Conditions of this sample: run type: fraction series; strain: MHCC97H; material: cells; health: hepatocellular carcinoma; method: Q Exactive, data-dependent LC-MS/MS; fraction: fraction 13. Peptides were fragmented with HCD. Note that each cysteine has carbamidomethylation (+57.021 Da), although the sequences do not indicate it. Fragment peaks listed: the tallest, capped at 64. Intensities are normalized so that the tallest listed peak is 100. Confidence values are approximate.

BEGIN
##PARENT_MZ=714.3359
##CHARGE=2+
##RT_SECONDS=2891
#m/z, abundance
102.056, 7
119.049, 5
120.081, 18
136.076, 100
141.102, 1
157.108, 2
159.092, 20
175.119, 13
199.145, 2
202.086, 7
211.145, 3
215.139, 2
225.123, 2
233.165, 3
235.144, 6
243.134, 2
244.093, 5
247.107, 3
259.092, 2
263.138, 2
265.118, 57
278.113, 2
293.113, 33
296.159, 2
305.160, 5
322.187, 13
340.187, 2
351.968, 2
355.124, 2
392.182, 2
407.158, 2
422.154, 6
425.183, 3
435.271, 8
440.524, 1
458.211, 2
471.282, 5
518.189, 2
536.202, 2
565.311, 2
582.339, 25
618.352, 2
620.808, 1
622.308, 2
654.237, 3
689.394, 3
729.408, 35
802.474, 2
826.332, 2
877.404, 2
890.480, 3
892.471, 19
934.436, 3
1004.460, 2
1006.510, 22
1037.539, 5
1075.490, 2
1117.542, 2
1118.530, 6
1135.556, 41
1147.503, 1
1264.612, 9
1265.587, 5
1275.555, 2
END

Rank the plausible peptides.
{"YEENYFFIFR": "99%"}

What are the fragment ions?
mz,ion
175.12,y1
322.19,y2
435.27,y3
582.34,y4
729.41,y5
892.47,y6
1006.51,y7
1135.56,y8
293.11,b2
422.15,b3
536.20,b4
157.11,y1-H2O
305.16,y2-NH3
565.31,y4-NH3
1117.54,y8-H2O
1118.53,y8-NH3
518.19,b4-H2O
265.12,a2
244.09,EN internal
259.09,EE internal
278.11,NY internal
407.16,ENY internal
425.18,NYF internal
102.06,immonium E
120.08,immonium F
136.08,immonium Y

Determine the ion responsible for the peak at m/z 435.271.
The peak at m/z 435.271 is assigned to y3, which represents the last 3 residues (IFR), charge 1+.

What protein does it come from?
RNA polymerase II-associated factor 1 homolog (PAF1, Q8N7H5), residues 307 to 316.